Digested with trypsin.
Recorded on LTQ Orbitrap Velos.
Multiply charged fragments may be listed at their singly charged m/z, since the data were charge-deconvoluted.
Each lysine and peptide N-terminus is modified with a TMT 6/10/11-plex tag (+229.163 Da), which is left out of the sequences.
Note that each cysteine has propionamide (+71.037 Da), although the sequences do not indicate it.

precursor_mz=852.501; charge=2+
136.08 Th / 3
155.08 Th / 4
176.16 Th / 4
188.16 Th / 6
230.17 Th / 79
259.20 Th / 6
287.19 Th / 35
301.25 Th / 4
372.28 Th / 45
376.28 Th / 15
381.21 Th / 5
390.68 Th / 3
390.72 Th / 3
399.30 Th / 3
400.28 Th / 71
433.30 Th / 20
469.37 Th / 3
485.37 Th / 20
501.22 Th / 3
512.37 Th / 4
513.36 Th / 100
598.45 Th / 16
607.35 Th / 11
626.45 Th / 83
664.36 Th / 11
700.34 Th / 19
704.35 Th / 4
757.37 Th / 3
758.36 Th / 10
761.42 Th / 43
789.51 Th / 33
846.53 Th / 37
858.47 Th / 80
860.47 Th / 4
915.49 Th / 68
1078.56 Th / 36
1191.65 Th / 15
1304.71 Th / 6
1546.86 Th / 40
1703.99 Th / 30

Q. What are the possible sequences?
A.
#1 GILLYGPPGCGK	99%

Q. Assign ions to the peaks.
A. 136.08 is immonium Y | 155.08 is internal GP | 230.17 is intact tag | 259.20 is a1 | 287.19 is b1 | 372.28 is a2 | 376.28 is y1 | 400.28 is b2 | 433.30 is y2 | 485.37 is a3 | 513.36 is b3 | 598.45 is a4 | 607.35 is y3 | 626.45 is b4 | 664.36 is y4 | 761.42 is y5 | 789.51 is b5 | 846.53 is b6 | 858.47 is y6 | 915.49 is y7 | 1078.56 is y8 | 1191.65 is y9 | 1703.99 is prec

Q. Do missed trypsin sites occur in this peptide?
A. Missed sites: 0.